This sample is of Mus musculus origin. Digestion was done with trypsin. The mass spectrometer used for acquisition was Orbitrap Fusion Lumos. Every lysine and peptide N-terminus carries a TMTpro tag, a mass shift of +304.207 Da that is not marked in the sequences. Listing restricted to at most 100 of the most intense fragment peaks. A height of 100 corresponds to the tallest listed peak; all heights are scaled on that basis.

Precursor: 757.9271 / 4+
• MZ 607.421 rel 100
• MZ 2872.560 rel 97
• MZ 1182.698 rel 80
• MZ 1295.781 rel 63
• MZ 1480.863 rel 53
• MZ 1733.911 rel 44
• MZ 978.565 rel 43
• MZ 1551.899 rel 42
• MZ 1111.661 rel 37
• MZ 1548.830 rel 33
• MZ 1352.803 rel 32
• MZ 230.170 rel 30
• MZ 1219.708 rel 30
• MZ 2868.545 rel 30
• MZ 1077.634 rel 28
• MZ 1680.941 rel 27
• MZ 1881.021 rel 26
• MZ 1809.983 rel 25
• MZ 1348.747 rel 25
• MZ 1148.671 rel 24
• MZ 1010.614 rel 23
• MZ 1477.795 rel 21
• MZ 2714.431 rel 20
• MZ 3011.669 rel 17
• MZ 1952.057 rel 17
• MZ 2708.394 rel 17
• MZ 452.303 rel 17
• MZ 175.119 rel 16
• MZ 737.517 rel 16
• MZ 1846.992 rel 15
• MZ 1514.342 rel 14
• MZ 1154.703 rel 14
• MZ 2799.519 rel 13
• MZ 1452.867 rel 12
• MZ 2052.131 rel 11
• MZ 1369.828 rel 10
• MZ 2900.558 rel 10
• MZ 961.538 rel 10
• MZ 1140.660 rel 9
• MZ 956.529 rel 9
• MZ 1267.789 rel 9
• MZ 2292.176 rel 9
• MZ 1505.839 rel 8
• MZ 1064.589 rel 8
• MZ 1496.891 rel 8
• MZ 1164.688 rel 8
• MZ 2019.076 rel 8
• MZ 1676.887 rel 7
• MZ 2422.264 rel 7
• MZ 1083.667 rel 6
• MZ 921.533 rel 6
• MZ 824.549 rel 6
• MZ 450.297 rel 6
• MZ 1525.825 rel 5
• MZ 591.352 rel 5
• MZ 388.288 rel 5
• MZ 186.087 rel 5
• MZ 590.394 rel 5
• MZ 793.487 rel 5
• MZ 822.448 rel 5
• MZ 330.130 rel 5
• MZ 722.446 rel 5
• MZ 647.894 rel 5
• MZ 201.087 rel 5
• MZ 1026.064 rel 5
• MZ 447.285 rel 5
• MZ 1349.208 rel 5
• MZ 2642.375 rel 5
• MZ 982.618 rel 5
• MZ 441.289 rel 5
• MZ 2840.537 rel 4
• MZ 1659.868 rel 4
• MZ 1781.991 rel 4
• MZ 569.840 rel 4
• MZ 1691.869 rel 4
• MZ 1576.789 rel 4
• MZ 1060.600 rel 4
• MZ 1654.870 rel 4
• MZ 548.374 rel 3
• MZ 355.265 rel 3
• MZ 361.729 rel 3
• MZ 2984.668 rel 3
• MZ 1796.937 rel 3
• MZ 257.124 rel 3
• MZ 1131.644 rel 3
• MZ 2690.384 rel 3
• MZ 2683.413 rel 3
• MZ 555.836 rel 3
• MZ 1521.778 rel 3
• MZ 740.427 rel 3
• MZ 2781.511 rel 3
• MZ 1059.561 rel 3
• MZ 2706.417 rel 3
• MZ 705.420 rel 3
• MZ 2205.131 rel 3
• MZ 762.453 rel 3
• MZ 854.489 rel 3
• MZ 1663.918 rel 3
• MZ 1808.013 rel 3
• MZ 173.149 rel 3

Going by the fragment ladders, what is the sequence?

With m/z 757.9271 and charge 4+, the precursor has a neutral mass of 3027.679 Da.

y ladder as read from the C-terminus, with water plus a proton (19.018) as the base:
y1 175.119: +156.101 = R
y2 607.421: +432.302 = K(+304.21)
y3 722.446: +115.025 = D
y4 793.487: +71.041 = A
y6 978.565: +185.078 = a gap that may be A + N, or G + Q (this step gives no order)
y7 1077.634: +99.069 = V
y8 1148.671: +71.037 = A
y9 1219.708: +71.037 = A
y10 1348.747: +129.039 = E
y11 1477.795: +129.048 = E
y12 1548.830: +71.035 = A
y13 1676.887: +128.057 = Q
y14 1733.911: +57.024 = G
y15 1846.992: +113.081 = L/I
y17 2019.076: +172.084 = a gap that may be A + T (this step gives no order)
y19 2205.131: +186.055 = a gap that may be A + D, or E + G (this step gives no order)
y20 2292.176: +87.045 = S
Remaining mass between the last y ion and MH+: 736.51 = K(+304.21) with the terminal +304.21

b ladder as read from the N-terminus, with a proton (1.007) as the base:
b1 737.517: +736.510 = K(+304.21) with the terminal +304.21
b2 824.549: +87.032 = S
b? 1010.614: +186.065 = a gap that may be W, or A + D, or E + G (this step gives no order)
b? 1111.661: +101.047 = T
b? 1182.698: +71.037 = A
b? 1295.781: +113.083 = L/I
b? 1352.803: +57.022 = G
b? 1480.863: +128.060 = Q
b? 1551.899: +71.036 = A
b? 1680.941: +129.042 = E
b? 1809.983: +129.042 = E
b? 1881.021: +71.038 = A
b? 1952.057: +71.036 = A
b? 2422.264: +470.207 = a gap that this step does not resolve
(MH+ - H2O) less the final b ion: 588.41 = a gap that may be K(+304.21) + R (this step gives no order)

So far the sequence reads KS[186.065]TALGQAEEAAV[185.078]ADKR, with masses in place of the unread parts. L stands for leucine or isoleucine, which have the same mass.

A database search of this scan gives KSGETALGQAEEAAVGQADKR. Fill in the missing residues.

The gap of 186.065 is GE, calculated 186.064.
The gap of 185.078 is GQ, calculated 185.080.
Its calculated mass is 3027.677 Da, and the precursor gives 3027.679.

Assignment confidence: very strong, 99%
Assigned peaks: 175.119 -> y1 | 607.421 -> y2 | 722.446 -> y3 | 361.729 -> y3++ | 793.487 -> y4 | 978.565 -> y6 | 1077.634 -> y7 | 1148.671 -> y8 | 1219.708 -> y9 | 1348.747 -> y10 | 1477.795 -> y11 | 1548.830 -> y12 | 1676.887 -> y13 | 1733.911 -> y14 | 1846.992 -> y15 | 2019.076 -> y17 | 2205.131 -> y19 | 2292.176 -> y20 | 737.517 -> b1 | 824.549 -> b2 | 441.289 -> b3++ | 1010.614 -> b4 | 1111.661 -> b5 | 1182.698 -> b6 | 1295.781 -> b7 | 1352.803 -> b8 | 1480.863 -> b9 | 1551.899 -> b10 | 1680.941 -> b11 | 1809.983 -> b12 | 1881.021 -> b13 | 1952.057 -> b14 | 1026.064 -> b15++ | 2422.264 -> b19 | 590.394 -> y2-NH3 | 705.420 -> y3-NH3 | 961.538 -> y6-NH3 | 1060.600 -> y7-NH3 | 1131.644 -> y8-NH3 | 1659.868 -> y13-NH3 | 1164.688 -> b6-H2O | 1663.918 -> b11-NH3 | 982.618 -> a4 | 1083.667 -> a5 | 1154.703 -> a6 | 1267.789 -> a7 | 1452.867 -> a9 | 1781.991 -> a12 | 186.087 -> internal GQ | 201.087 -> internal AE | 257.124 -> internal GQA | 330.130 -> internal AEE